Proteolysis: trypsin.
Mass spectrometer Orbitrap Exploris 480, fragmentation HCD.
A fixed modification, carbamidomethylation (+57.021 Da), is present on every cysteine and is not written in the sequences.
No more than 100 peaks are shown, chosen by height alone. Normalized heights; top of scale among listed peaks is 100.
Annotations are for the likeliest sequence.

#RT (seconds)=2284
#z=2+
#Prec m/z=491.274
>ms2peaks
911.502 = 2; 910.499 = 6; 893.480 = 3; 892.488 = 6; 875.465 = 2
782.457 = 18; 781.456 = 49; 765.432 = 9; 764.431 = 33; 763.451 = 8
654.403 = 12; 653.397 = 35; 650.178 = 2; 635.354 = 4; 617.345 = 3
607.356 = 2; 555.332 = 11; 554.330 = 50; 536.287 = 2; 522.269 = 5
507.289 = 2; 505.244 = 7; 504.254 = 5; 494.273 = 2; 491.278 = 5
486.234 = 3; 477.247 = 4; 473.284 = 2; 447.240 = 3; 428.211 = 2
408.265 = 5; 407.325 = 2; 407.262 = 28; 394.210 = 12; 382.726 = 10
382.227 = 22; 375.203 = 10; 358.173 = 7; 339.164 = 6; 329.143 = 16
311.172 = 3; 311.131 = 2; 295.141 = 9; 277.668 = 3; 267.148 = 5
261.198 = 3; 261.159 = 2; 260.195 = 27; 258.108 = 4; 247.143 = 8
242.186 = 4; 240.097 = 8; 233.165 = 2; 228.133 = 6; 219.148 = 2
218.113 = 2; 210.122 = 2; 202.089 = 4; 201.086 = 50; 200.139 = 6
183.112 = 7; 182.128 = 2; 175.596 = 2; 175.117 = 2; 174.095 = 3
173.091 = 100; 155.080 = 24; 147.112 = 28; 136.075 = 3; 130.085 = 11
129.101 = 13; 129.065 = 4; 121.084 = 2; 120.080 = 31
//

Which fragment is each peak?
147.112 = y1+; 260.195 = y2+; 407.262 = y3+; 554.330 = y4+; 277.668 = y4++; 653.397 = y5+; 781.456 = y6+; 910.499 = y7+; 201.086 = b2+; 329.143 = b3+; 428.211 = b4+; 129.101 = y1-H2O+; 130.085 = y1-NH3+; 242.186 = y2-H2O+; 764.431 = y6-NH3+; 892.488 = y7-H2O+; 447.240 = y7-NH3++; 311.131 = b3-H2O+; 173.091 = a2+; 200.139 = internal-QV-CO; 219.148 = internal-VF-CO; 228.133 = internal-QV; 233.165 = internal-FL-CO; 240.097 = internal-EQ-H2O; 247.143 = internal-VF; 258.108 = internal-EQ; 261.159 = internal-FL; 267.148 = internal-FF-CO; 295.141 = internal-FF; 375.203 = internal-QVF; 394.210 = internal-VFF; 507.289 = internal-VFFL; 522.269 = internal-QVFF; 120.080 = imm(F); 121.084 = imm(F) isotope; 174.095 = a2+ isotope; 202.089 = b2+ isotope; 261.198 = y2+ isotope; 408.265 = y3+ isotope; 555.332 = y4+ isotope; 654.403 = y5+ isotope; 765.432 = y6-NH3+ isotope; 782.457 = y6+ isotope; 911.502 = y7+ isotope

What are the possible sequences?
AEQVFFLK (99%)

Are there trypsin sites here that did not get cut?
No site was missed.

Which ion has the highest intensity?
It is a2+ at m/z 173.091: the first 2 residues (AE), charge 1+, minus CO.

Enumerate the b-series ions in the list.
b2, b3 and b4.